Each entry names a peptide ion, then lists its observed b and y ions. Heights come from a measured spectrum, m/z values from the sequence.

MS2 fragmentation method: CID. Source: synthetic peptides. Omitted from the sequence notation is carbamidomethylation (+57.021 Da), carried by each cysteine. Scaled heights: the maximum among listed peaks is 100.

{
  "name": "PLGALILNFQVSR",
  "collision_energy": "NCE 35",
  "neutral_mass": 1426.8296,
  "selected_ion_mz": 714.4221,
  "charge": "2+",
  "mz": [211.14,262.15,268.17,339.20,361.22,375.70,432.24,452.29,488.78,489.28,545.32,565.37,580.84,609.35,636.35,665.90,678.45,750.39,792.50,863.47,939.57,976.56,1067.62,1089.64,1160.68,1166.69,1217.70,1253.73,1330.78],
  "intensity": [3,5,7,21,10,2,2,36,2,15,5,52,5,5,31,10,43,59,8,100,8,69,8,34,5,10,28,7,3],
  "assignment": ["b2","y2","b3","b4","y3","y6++","y7++","b5","y8++","y4","y9++","b6","y10++","y11++","y5","y12++","b7","y6","b8","y7","b9","y8","b10","y9","y10","b11","y11","b12","y12"]
}

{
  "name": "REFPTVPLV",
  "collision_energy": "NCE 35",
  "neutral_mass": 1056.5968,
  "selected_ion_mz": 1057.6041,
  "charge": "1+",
  "mz": [328.22,427.29,433.22,528.34,530.27,625.39,631.32,730.39,772.46,827.44,901.50,940.53],
  "intensity": [22,15,27,4,6,15,56,76,32,10,3,100],
  "assignment": ["y3","y4","b3","y5","b4","y6","b5","b6","y7","b7","y8","b8"]
}

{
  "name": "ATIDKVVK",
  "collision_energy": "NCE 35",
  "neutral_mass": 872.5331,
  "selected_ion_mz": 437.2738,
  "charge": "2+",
  "mz": [147.11,173.09,246.18,345.25,351.23,401.20,401.76,473.34,529.30,588.37,628.37,701.46,727.43,802.50],
  "intensity": [17,25,8,33,86,14,97,33,6,64,17,100,44,3],
  "assignment": ["y1","b2","y2","y3","y6++","b4","y7++","y4","b5","y5","b6","y6","b7","y7"]
}

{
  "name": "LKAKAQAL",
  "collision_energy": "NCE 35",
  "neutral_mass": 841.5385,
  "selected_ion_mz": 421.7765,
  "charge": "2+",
  "mz": [132.10,203.14,242.19,301.19,313.22,356.23,365.23,402.23,441.32,512.36,530.33,601.37,640.41,711.45,729.46],
  "intensity": [2,6,23,4,5,27,36,3,3,4,7,100,8,7,5],
  "assignment": ["y1","y2","b2","y6++","b3","b7++","y7++","y4","b4","b5","y5","y6","b6","b7","y7"]
}

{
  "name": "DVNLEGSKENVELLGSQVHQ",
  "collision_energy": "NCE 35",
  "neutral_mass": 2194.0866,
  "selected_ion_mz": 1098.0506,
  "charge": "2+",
  "mz": [329.15,383.20,442.23,511.26,571.27,593.29,598.29,612.32,628.29,655.32,657.81,714.35,715.33,740.89,768.40,770.90,784.41,799.41,812.92,842.92,843.42,877.44,881.48,906.95,933.98,956.49,972.46,991.00,1010.53,1025.02,1040.54,1086.51,1109.59,1185.57,1223.64,1314.62,1352.68,1427.70,1480.78,1540.79,1567.81,1597.81,1624.83,1684.84,1753.87,1812.90,1866.96,1911.97],
  "intensity": [4,6,7,4,6,2,11,1,5,56,2,7,6,3,43,3,3,5,21,4,5,10,44,4,19,12,20,21,68,100,58,9,9,31,28,21,37,25,21,51,12,8,33,6,11,9,2,31],
  "assignment": ["b3","y3","b4","y4","b5","b11++","y5","y11++","b6","y6","b12++","b13++","b7","y13++","y7","b14++","y14++","b15++","y15++","b16++","b8","y16++","y8","b17++","y17++","b18++","b9","y18++","y9","b19++","y19++","b10","y10","b11","y11","b12","y12","b13","y13","b14","y14","b15","y15","b16","y16","b17","y17","b18"]
}

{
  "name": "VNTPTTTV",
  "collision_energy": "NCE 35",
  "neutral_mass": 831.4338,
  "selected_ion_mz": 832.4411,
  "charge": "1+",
  "mz": [320.18,513.27,518.28,614.31,619.33,715.36,733.37],
  "intensity": [2,4,100,16,35,37,5],
  "assignment": ["y3","b5","y5","b6","y6","b7","y7"]
}